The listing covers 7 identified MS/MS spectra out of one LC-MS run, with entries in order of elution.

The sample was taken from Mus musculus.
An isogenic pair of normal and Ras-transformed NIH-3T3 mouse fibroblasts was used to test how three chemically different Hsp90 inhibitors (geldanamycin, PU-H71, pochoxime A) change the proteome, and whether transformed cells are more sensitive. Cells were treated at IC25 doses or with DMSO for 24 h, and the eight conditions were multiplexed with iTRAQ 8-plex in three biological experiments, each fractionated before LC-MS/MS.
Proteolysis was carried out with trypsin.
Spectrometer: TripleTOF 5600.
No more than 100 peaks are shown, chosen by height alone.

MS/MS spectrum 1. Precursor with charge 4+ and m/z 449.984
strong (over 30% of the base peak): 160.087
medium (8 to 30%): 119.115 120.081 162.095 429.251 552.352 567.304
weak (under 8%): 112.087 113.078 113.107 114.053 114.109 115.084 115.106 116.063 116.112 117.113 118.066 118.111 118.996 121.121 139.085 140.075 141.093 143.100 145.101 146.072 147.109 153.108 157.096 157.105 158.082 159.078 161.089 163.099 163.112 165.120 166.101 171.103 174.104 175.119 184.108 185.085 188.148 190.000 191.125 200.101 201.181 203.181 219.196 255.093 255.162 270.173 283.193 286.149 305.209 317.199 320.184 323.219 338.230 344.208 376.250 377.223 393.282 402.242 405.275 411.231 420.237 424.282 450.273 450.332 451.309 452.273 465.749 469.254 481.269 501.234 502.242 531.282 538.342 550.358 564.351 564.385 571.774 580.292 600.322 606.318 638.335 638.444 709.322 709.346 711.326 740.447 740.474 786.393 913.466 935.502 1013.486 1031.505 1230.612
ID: [iTRAQ8plex]-FDAQTGADREVQR
Reliability: 0.90
PTMs: an iTRAQ 8-plex tag on the N-terminus | Intensity explained: 22% | Cleavages seen: 8 of 12 | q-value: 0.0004
Assignments:
imm R-NH3	112.087
tag reporter	113.107
tag reporter	114.109
tag reporter	115.106
tag reporter	116.112
tag reporter	117.113
tag reporter	118.111
tag reporter	119.115
tag reporter	121.121
y1-H2O	157.105
y1	175.119
y2-NH3	286.149
tag ion	305.209
y3	402.242
a1	424.282
b1	452.273
y8^2+	465.749
y4	531.282
b2	567.304
y10-NH3^2+	571.774
y10^2+	580.292
b3	638.335
y8-NH3	913.466
y9-H2O	1013.486
y9	1031.505
y11	1230.612

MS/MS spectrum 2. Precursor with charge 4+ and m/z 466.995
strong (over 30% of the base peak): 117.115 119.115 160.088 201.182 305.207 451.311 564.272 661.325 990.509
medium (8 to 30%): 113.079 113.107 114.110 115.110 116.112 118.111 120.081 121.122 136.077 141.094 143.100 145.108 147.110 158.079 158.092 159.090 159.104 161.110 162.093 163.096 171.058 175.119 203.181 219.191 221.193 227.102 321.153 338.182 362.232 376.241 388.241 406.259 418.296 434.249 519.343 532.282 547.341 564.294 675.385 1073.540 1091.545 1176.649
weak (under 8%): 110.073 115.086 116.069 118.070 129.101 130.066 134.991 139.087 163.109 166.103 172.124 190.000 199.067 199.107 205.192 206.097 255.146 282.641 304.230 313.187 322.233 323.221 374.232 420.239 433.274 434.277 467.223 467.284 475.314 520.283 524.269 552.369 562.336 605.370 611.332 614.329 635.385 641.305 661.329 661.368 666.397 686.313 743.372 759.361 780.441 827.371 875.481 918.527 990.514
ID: [iTRAQ8plex]-LGERDDTIPPEYR
Reliability: 0.99
PTMs: an iTRAQ 8-plex tag on the N-terminus | Intensity explained: 32% | Cleavages seen: 9 of 12 | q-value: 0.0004
Assignments:
tag reporter	113.107
tag reporter	114.110
tag reporter	115.110
tag reporter	116.112
tag reporter	117.115
tag reporter	118.111
tag reporter	119.115
tag reporter	121.122
imm Y	136.077
y1-NH3	158.092
y1	175.119
y4^2+	282.641
y2-NH3	321.153
y2	338.182
b1	418.296
b2	475.314
y4	564.272
y5	661.329
b5	875.481
b6	990.514
b7-H2O	1073.540
b7	1091.545

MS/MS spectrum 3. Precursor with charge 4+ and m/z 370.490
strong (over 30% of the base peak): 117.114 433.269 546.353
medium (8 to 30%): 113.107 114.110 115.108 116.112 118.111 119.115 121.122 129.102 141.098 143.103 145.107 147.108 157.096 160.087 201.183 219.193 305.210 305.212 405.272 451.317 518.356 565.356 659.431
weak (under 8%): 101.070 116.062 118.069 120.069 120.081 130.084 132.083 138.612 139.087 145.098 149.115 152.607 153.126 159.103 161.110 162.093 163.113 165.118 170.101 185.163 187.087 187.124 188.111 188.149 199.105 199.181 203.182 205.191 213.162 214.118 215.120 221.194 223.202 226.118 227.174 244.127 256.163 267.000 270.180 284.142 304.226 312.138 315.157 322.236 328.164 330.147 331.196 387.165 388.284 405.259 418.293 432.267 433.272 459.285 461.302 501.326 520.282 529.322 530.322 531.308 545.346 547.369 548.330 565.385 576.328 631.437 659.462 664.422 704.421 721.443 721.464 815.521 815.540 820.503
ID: [iTRAQ8plex]-QLIVGVNK[iTRAQ8plex]
Reliability: 0.95
PTMs: an iTRAQ 8-plex tag on the N-terminus and an iTRAQ 8-plex tag on K8 | Intensity explained: 63% | Cleavages seen: 7 of 7 | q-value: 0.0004
Assignments:
imm Q	101.070
tag reporter	113.107
tag reporter	114.110
tag reporter	115.108
tag reporter	116.112
tag reporter	117.114
tag reporter	118.111
tag reporter	119.115
tag reporter	121.122
VG-CO internal	129.102
VG internal	157.096
VN internal	214.118
LI internal	227.174
VGV internal	256.163
IVG internal	270.180
tag ion	305.210
a1	405.272
b1	433.269
y1	451.317
a2	518.356
b2-NH3	529.322
b2-NH3 M+1	530.322
b2	546.353
y2-NH3	548.330
y2	565.356
a3	631.437
b3	659.431
y3	664.422
y4-NH3	704.421
y4	721.443
b5	815.521
y5	820.503

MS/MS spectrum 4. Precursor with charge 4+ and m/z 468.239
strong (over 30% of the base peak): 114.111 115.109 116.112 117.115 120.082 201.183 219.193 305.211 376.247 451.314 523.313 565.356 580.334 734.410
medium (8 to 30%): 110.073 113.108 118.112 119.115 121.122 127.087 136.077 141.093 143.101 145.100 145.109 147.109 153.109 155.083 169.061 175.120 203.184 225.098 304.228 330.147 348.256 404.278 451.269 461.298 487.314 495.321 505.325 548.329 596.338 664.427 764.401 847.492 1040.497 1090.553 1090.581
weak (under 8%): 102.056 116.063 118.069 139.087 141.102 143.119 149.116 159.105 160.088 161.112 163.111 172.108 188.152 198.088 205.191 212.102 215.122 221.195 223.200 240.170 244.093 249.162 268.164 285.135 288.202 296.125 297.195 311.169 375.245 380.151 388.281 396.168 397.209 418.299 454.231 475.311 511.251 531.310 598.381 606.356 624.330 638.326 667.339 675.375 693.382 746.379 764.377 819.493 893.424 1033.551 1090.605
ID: [iTRAQ8plex]-VAMSHFEPSEYIR
Reliability: 0.90
PTMs: an iTRAQ 8-plex tag on the N-terminus | Intensity explained: 28% | Cleavages seen: 11 of 12 | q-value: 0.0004
Assignments:
imm E	102.056
imm H	110.073
tag reporter	113.108
tag reporter	114.111
tag reporter	115.109
tag reporter	116.112
tag reporter	117.115
tag reporter	118.112
tag reporter	119.115
tag reporter	121.122
imm Y	136.077
y1	175.120
y2	288.202
tag ion	305.211
b1	404.278
y3	451.269
b2	475.311
b3	606.356
y5	667.339
b4-H2O	675.375
b4	693.382
y6-H2O	746.379
y6	764.401
y7	893.424
y8	1040.497
Another precursor seems to contribute: [iTRAQ8plex]-AFGPGLEGGLVNK[iTRAQ8plex], charge 4, m/z 467.52; its peaks: y1 451.314, b2 523.313, y2 565.356, b3 580.334, y3 664.427, b5 734.410, b6 847.492, b8 1033.551, b9 1090.581

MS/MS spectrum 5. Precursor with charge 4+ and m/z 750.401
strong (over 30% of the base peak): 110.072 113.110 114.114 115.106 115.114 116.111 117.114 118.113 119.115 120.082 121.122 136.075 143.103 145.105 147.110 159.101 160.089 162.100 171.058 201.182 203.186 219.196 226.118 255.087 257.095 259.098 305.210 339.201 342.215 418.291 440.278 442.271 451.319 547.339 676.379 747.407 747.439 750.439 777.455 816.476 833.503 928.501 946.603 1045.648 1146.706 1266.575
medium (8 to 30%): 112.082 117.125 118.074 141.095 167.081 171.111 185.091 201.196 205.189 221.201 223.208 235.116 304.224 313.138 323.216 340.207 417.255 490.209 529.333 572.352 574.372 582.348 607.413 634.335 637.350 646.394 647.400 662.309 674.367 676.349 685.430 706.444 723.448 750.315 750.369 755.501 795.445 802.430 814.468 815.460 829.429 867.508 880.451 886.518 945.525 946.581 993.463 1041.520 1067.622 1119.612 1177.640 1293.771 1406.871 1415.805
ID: [iTRAQ8plex]-IEEAMDGSETPQLFTVLPEK[iTRAQ8plex]R
Reliability: 0.99
PTMs: an iTRAQ 8-plex tag on the N-terminus and an iTRAQ 8-plex tag on K20 | Intensity explained: 40% | Cleavages seen: 13 of 20 | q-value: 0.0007
Assignments:
tag reporter	113.110
tag reporter	114.114
tag reporter	115.106
tag reporter	115.114
tag reporter	116.111
tag reporter	117.114
tag reporter	118.113
tag reporter	119.115
tag reporter	121.122
tag ion	305.210
PQL internal	339.201
PQL internal M+1	340.207
y4^2+	417.255
b1	418.291
b2-H2O	529.333
b2	547.339
y2	607.413
y8^2+	647.400
b3	676.379
b4	747.407
y4-NH3	816.476
y4	833.503
y5	946.603
b6	993.463
y6	1045.648
y7	1146.706
b9	1266.575
y8	1293.771
y9	1406.871

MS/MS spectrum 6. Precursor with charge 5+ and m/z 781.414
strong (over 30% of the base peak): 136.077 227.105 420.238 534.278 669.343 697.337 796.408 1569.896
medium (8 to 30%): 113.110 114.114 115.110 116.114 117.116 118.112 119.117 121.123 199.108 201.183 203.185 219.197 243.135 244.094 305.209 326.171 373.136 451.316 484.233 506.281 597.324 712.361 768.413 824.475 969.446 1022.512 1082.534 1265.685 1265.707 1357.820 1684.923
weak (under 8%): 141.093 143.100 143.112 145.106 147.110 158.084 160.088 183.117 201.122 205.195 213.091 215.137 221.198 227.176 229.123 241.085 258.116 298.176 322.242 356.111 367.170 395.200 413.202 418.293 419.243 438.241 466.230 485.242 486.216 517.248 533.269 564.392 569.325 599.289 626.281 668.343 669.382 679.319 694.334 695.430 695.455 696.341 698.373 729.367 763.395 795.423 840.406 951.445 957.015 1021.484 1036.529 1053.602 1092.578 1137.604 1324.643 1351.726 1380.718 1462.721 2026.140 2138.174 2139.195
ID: [iTRAQ8plex]-DNYVPEVSALDQEIIEVDPDTK[iTRAQ8plex]EMLK[iTRAQ8plex]
Reliability: 0.99
PTMs: an iTRAQ 8-plex tag on the N-terminus, an iTRAQ 8-plex tag on K22 and an iTRAQ 8-plex tag on K26 | Intensity explained: 59% | Cleavages seen: 14 of 25 | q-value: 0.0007
Assignments:
tag reporter	113.110
tag reporter	114.114
tag reporter	115.110
tag reporter	116.114
tag reporter	117.116
tag reporter	118.112
tag reporter	119.117
imm Y	136.077
tag ion	305.209
VPE internal	326.171
PEVS internal	413.202
b1	420.238
y1	451.316
PEVSA internal	484.233
LDQE internal	486.216
a2	506.281
b2-NH3	517.248
b2	534.278
y2	564.392
a3	669.343
b3-H2O	679.319
y3	695.430
b3	697.337
a4	768.413
b4	796.408
y4	824.475
y11^2+	957.015
b6	1022.512
y22^3+	1036.529
y6	1357.820
y8	1569.896
y9	1684.923
y12	2026.140

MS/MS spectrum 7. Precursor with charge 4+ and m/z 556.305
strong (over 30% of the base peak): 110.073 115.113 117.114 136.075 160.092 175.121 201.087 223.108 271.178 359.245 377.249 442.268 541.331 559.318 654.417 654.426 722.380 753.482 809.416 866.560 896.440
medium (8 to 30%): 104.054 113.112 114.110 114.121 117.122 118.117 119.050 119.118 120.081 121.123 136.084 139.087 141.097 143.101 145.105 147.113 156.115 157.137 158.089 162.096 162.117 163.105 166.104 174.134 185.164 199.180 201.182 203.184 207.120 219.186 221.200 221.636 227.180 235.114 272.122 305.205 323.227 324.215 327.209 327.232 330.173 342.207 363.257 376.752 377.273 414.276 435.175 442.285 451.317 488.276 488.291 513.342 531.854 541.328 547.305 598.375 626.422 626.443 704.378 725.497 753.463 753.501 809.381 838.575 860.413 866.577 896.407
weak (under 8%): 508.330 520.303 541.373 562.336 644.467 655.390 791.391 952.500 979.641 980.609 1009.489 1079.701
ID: [iTRAQ8plex]-HVLVILTDMSSYAEALR
Reliability: 0.99
PTMs: an iTRAQ 8-plex tag on the N-terminus | Intensity explained: 57% | Cleavages seen: 14 of 16 | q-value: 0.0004
Assignments:
imm M	104.054
imm H	110.073
tag reporter	113.112
tag reporter	114.110
tag reporter	114.121
tag reporter	115.113
tag reporter	117.114
tag reporter	117.122
tag reporter	118.117
tag reporter	119.118
tag reporter	121.123
imm Y	136.075
y1	175.121
AE internal	201.087
b1^2+	221.636
b2^2+	271.178
AEA internal	272.122
y3-NH3	342.207
y3	359.245
b4^2+	377.249
a1	414.276
b1	442.268
y4	488.276
a2	513.342
b7-H2O^2+	531.854
b2	541.331
y5	559.318
b8^2+	598.375
a3	626.422
b3	654.426
y6-H2O	704.378
y6	722.380
a4	725.497
b4	753.501
y7-H2O	791.391
y7	809.416
a5	838.575
b5	866.577
y8	896.440
b6	979.641
y9-H2O	1009.489